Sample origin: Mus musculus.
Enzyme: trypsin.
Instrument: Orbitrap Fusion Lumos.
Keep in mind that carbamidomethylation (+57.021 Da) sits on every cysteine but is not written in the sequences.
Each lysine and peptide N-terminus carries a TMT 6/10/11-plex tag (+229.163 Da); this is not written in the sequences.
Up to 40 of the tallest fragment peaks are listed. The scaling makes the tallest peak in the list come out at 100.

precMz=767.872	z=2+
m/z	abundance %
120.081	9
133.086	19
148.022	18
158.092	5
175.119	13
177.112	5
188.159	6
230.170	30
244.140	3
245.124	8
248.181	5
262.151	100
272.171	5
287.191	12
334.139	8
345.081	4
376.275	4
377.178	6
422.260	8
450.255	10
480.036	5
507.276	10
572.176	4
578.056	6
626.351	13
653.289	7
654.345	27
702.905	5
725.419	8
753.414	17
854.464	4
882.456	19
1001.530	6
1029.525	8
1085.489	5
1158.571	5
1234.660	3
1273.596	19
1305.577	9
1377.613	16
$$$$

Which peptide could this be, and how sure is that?
GYGFVEFEDSR (0.99)

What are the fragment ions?
120.081 imm F, 158.092 y1-NH3, 175.119 y1, 230.170 whole tag, 244.140 y2-H2O, 245.124 y2-NH3, 262.151 y2, 287.191 b1, 377.178 y3, 422.260 a2, 450.255 b2, 507.276 b3, 626.351 a4, 653.289 y5, 654.345 b4, 725.419 a5, 753.414 b5, 854.464 a6, 882.456 b6, 1001.530 a7, 1029.525 b7, 1085.489 y9, 1158.571 b8, 1273.596 b9

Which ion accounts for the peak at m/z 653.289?
The signal at m/z 653.289 corresponds to y5, namely the last 5 residues (FEDSR), charge 1+.

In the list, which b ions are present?
b1, b2, b3, b4, b5, b6, b7, b8 and b9.

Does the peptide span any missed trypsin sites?
No, none.